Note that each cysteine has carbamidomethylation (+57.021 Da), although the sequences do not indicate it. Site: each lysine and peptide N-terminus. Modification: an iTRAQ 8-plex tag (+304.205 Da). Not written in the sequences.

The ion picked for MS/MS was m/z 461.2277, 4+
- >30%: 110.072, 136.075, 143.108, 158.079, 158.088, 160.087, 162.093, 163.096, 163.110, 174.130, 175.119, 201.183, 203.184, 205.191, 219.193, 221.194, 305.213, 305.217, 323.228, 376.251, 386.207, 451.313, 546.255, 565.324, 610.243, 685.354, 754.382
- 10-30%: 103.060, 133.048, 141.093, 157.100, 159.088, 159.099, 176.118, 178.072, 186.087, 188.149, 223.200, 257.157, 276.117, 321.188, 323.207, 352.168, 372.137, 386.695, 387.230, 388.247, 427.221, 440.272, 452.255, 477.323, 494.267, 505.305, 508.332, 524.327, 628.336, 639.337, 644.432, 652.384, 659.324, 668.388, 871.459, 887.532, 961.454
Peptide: AHDGSVFTLCQM(ox)R
How sure: confident
Could also be: -
Molecular formula: C70[13C]7H124N23[15N]O24S2; Backbone bonds with an ion: 8 of 12; Taxon: Felis catus; Precursor neutral mass: 1840.882 Da; Stretches of unproven order: F7-L9, C10-M12
Peak assignments: immonium H (110.072), y1 (175.119), b2++ (257.157), intact tag (305.213), b1 (376.251), b5++ (386.695), b6-H2O++ (427.221), y4 (610.243), b3 (628.336), b4 (685.354), b5-H2O (754.382), b6 (871.459)

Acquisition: The sample originates from Felis catus. The sample: time: 7 days post-infection. The protease used was trypsin. Spectra were acquired on TripleTOF 5600.